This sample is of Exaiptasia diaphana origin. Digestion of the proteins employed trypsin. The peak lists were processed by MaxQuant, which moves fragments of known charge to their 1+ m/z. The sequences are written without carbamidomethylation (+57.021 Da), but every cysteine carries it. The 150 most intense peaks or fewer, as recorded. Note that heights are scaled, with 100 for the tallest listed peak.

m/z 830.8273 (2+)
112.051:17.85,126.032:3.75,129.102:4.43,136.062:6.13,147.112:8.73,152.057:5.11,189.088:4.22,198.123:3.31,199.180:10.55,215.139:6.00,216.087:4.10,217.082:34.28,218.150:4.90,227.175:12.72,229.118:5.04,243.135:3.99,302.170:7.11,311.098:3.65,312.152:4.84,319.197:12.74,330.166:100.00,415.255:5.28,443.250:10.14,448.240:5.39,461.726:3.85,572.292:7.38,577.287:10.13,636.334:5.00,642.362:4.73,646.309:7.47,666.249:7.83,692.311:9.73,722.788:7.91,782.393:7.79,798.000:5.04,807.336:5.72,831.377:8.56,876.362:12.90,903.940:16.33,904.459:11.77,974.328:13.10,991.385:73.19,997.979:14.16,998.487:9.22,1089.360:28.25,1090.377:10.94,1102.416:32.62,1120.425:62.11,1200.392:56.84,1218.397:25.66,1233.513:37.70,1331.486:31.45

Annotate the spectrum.
- 330.166: b3+
- 991.385: y9-H3PO4+
- 1120.425: y10-H3PO4+
- 1200.392: y10-H2O+
- 1233.513: y11-H3PO4+
- 217.082: b2+
- 1331.486: y11+
- 1089.360: y9+
- 1218.397: y10+
- 974.328: y8+
- 876.362: y8-H3PO4+
- 319.197: y3+
- 227.175: internal LL
- 199.180: internal LL-CO
- 443.250: b4+
- 577.287: y5+
- 692.311: y6+
- 147.112: y1+
- 722.788: y12++
- 666.249: y11++
- 572.292: b5+
- 302.170: a3+
- 215.139: internal LE-CO
- 807.336: y7+
- 448.240: y4+
- 415.255: a4+
- 229.118: internal DL
- 218.150: y2+
- 312.152: b3-H2O+
- 129.102: y1-H2O+
- 189.088: a2+
- 243.135: internal LE

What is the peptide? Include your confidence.
1. TDLLEDS[Phospho]DDEETAK - 99%

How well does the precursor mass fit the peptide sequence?
0.0 ppm, based on a calculated m/z of 830.8273.

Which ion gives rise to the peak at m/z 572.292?
Ion b5+ is the peak at m/z 572.292: the first 5 residues (TDLLE), charge 1+.

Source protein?
Rab-like protein 6 (A0A913WQR3), residues 601 to 614.

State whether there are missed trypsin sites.
Count: 0.